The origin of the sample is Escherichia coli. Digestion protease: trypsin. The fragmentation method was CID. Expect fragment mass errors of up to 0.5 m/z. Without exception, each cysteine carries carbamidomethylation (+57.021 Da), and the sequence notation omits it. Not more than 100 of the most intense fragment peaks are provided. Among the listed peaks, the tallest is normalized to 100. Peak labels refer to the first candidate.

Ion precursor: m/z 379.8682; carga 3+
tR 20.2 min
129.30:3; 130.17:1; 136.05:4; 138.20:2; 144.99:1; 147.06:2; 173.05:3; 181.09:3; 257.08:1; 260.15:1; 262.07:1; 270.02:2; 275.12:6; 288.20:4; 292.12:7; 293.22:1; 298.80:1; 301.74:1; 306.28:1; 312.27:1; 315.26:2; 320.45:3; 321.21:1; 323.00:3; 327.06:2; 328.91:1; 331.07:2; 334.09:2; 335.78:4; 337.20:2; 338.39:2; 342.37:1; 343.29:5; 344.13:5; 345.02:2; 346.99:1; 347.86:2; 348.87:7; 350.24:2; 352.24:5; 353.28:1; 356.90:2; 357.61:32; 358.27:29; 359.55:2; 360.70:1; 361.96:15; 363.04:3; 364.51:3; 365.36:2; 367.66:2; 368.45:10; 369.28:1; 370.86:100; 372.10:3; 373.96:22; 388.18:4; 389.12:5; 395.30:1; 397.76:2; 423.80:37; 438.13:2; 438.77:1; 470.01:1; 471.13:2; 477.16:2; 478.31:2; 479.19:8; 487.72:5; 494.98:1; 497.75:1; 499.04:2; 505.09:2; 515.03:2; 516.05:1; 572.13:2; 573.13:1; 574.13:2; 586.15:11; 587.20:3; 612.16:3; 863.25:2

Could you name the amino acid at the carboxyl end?
The residue is lysine (K).

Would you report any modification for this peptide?
Modifications to report: none.

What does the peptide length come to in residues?
10 residues long.

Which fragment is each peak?
y1 147.06, b2 292.12, prec-H2O^3 373.96, y8^2 423.80, y9-NH3^2 or y9-H2O^2 479.19, b8 863.25

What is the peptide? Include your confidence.
YQGLAQSDKK
Reliability: 0.99

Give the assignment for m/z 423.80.
The annotation at m/z 423.80 is y8^2, which stands for the last 8 residues (GLAQSDKK), charge 2+.

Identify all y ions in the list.
y1 and y8.